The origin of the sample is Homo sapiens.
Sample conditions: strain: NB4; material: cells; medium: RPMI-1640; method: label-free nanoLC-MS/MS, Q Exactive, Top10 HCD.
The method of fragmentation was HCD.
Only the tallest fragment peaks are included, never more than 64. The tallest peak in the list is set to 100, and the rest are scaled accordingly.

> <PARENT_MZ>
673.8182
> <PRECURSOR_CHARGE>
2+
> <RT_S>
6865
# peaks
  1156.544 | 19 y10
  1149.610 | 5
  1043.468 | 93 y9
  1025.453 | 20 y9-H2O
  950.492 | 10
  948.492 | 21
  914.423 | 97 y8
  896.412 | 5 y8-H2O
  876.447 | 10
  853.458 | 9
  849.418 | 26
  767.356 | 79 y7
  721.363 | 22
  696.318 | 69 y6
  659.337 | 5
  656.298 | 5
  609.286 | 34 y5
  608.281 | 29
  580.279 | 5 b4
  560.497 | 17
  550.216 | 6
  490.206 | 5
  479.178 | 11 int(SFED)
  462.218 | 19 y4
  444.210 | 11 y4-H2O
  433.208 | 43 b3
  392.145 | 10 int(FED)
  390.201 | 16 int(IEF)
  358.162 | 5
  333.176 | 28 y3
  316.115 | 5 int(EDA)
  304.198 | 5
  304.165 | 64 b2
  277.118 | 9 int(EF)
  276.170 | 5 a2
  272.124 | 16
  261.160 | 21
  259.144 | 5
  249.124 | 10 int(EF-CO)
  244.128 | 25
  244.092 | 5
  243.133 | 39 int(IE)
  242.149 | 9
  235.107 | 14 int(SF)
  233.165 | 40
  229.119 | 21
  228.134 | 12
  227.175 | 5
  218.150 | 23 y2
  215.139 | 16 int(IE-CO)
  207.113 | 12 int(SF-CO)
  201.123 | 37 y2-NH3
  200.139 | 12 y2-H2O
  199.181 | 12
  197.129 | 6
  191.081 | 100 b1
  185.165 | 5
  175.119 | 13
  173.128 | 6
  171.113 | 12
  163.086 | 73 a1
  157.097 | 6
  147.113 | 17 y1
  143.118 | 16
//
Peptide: (carb)-FIEFASFEDAK
Est. probability: 0.99
Close rivals: n/a
Mods: carbamylation on the N-terminus; Precursor error: +2.1 ppm; Protein's organism: Homo sapiens